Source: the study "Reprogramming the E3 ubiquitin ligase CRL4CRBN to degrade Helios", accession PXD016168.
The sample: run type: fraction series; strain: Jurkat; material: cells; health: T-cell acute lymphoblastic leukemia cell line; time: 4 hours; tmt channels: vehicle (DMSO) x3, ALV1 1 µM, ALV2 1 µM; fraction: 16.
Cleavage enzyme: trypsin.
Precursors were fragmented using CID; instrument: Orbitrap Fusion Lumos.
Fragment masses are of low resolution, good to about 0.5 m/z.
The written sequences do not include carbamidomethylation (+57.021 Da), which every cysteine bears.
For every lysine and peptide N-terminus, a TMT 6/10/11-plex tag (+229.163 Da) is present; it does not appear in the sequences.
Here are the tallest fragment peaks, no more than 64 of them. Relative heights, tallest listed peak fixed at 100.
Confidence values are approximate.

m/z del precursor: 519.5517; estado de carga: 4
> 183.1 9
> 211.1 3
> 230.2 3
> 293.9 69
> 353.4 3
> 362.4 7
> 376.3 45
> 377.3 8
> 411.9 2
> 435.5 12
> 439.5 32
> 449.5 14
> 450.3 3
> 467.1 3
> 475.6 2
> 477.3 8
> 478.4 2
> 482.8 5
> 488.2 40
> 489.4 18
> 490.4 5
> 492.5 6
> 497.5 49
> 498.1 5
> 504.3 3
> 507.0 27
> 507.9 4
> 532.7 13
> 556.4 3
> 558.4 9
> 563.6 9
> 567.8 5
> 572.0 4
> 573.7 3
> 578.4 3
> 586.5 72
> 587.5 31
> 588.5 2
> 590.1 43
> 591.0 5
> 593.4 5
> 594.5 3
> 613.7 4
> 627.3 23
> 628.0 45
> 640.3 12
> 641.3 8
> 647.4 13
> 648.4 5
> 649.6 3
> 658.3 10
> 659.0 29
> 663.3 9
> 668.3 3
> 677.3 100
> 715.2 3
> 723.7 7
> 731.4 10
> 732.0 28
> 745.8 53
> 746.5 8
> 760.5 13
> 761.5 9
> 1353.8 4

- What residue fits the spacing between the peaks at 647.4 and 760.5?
  The gap is 113.1, which matches leucine or isoleucine (L/I), residue mass 113.1.

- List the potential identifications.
  ISGCLHDIQVHPIK
Conf.: 99%
Not ruled out: none close

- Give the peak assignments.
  [(376.3, "y1"), (586.5, "y3"), (293.9, "y3 2+"), (723.7, "y4"), (362.4, "y4 2+"), (411.9, "y5 2+"), (532.7, "y7 2+"), (590.1, "y8 2+"), (658.3, "y9 2+"), (439.5, "y9 3+"), (715.2, "y10 2+"), (647.4, "b4"), (760.5, "b5"), (449.5, "b6 2+"), (507.0, "b7 2+"), (563.6, "b8 2+"), (627.3, "b9 2+"), (677.3, "b10 2+"), (745.8, "b11 2+"), (497.5, "b11 3+"), (377.3, "y1 isotope"), (587.5, "y3 isotope"), (648.4, "b4 isotope")]